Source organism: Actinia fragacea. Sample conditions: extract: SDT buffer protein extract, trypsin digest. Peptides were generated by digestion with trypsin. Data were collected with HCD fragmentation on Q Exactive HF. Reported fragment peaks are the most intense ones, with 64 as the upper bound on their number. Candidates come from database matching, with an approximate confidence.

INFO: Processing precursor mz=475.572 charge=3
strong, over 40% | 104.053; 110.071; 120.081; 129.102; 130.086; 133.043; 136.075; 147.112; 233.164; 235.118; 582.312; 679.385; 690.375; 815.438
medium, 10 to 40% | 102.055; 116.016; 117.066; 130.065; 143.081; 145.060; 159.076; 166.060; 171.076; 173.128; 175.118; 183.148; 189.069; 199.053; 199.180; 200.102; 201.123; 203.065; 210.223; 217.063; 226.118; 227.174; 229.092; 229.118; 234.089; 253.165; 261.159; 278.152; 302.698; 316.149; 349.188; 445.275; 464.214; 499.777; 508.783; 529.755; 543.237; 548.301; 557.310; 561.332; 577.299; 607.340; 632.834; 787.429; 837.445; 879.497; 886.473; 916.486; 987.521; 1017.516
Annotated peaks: [(147.112, "y1"), (278.152, "y2"), (349.188, "y3"), (464.214, "y4"), (577.299, "y5"), (690.375, "y6"), (787.429, "y7"), (582.312, "y10++"), (632.834, "y11++"), (129.102, "y1-H2O"), (130.086, "y1-NH3"), (529.755, "b9-H2O++"), (133.043, "a1"), (234.089, "a2"), (104.053, "imm. M"), (136.075, "imm. Y")]
Peptide matches: {"C(+57.02)TGYRPILDAMK": 0.99}
Theoretical neutral mass: 1423.6952 Da
Share of listed intensity explained: 42%
Bonds covered: 9 of 11
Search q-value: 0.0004
Observed mass: 1423.694 Da